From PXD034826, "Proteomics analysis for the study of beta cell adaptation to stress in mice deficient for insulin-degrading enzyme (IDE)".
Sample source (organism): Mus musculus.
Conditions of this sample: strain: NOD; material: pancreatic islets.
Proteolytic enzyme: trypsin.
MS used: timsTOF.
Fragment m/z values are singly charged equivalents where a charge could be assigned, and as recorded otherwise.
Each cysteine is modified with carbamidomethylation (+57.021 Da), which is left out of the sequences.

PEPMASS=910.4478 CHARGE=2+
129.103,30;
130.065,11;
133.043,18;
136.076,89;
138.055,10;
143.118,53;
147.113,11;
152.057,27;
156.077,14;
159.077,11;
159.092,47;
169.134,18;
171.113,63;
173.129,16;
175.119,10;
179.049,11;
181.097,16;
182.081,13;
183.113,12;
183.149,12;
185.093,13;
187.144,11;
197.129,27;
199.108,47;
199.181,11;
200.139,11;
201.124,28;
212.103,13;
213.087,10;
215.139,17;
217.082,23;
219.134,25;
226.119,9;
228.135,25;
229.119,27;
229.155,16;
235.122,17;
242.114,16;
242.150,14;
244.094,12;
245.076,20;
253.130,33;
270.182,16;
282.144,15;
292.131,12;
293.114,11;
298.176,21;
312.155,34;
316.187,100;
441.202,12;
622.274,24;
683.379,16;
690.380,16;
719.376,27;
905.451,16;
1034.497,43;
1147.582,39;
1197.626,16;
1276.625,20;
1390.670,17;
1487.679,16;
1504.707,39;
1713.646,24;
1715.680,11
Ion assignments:
219.134  y2 +TV
316.187  y3 +P
719.376  b7
905.451  b8 +W
1034.497  b9 +E
1147.582  b10 +I
1276.625  b11 +E
1390.670  b12 +N
1504.707  b13 +N
201.124  y2-H2O
298.176  y3-H2O
292.131  internal GFS
159.092  imm W
Call: KGFSEGLWEIENNPTV
Estimated probability: 99%
Modifications: none | Elemental formula: C82H122N20O27 | Calculated mass: 1818.8788 Da | Matched intensity: 30% | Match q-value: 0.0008 | From protein: Hepatoma-derived growth factor (Hdgf, P51859) | Residues: 80-95 | Taxon: Mus musculus | Measured neutral mass: 1818.881 Da | Peptide ends: one end was not made by the enzyme | Order taken from the database: K1-L7, T15-V16